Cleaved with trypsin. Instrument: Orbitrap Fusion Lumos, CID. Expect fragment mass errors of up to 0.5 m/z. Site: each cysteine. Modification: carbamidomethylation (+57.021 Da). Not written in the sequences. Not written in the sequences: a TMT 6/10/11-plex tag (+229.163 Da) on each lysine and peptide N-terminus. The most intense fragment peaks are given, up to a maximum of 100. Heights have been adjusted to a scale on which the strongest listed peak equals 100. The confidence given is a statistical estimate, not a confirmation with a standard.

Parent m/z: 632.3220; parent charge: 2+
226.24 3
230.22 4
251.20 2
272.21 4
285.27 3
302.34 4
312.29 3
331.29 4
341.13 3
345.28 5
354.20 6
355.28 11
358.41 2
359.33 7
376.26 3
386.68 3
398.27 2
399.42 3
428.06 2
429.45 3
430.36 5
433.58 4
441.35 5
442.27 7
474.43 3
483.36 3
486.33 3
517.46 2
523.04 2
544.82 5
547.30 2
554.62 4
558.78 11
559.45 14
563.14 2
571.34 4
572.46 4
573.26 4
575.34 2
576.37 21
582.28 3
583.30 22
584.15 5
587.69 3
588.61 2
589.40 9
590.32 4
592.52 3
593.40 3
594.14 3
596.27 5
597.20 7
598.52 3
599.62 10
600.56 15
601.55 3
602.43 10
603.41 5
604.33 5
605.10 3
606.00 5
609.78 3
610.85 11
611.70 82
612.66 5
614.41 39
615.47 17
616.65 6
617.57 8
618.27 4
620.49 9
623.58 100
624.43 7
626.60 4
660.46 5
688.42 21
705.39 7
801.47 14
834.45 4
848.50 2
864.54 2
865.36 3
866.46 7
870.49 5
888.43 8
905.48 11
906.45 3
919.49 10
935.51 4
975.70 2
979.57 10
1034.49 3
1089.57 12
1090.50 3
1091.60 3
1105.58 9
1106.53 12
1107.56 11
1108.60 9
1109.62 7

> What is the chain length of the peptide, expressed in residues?
9 residues in total.

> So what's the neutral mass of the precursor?
Neutral mass: 1262.629 Da; formula: (m/z − 1.00728) × 2.

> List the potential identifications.
EAEEISSNR
Match probability: 0.99

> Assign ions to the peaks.
272.21  y2-NH3
331.29  a1
359.33  b1
376.26  y3
430.36  b2
559.45  b3
576.37  y5
623.58  parent-H2O²⁺
688.42  b4
705.39  y6
801.47  b5
834.45  y7
870.49  b6-H2O
888.43  b6 or y8-NH3
905.48  y8
906.45  y8 13C
1089.57  b8
1090.50  b8 13C

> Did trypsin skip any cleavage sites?
No missed sites.

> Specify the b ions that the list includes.
b1, b2, b3, b4, b5 and b8.